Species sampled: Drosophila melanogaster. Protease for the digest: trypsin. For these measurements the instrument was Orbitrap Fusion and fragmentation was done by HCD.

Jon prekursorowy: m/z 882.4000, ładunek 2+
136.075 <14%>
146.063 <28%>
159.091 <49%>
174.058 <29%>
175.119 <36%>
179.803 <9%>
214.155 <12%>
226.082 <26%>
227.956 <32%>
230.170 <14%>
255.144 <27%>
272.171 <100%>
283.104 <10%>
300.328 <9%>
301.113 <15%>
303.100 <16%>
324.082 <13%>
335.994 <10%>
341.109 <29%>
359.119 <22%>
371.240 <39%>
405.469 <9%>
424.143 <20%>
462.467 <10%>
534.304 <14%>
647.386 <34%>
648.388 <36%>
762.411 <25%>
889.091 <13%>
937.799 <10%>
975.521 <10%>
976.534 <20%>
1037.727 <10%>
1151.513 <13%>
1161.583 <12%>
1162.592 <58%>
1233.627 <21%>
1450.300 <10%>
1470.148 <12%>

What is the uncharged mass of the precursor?
1762.785 Da, the result of (m/z minus 1.00728) times 2.

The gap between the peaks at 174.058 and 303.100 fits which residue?
Peak-to-peak difference 129.042; matches glutamate (E), residue mass 129.043.

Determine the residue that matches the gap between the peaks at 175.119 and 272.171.
Observed difference: 97.052. Matching residue: proline (P). Residue mass: 97.053.

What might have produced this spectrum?
[Acetyl]-MENDAGENVDLYVPR
P(correct): 99%

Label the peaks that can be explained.
272.171: y2 | 371.240: y3 | 175.119: y1 | 647.386: y5 | 174.058: b1 | 341.109: internal END-H2O | 146.063: a1 | 255.144: y2-NH3 | 762.411: y6 | 359.119: internal END | 303.100: b2 | 301.113: internal NDA | 534.304: y4 | 136.075: Imm-Y | 1161.583: y10 | 975.521: y8

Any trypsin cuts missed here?
Missed sites: 0.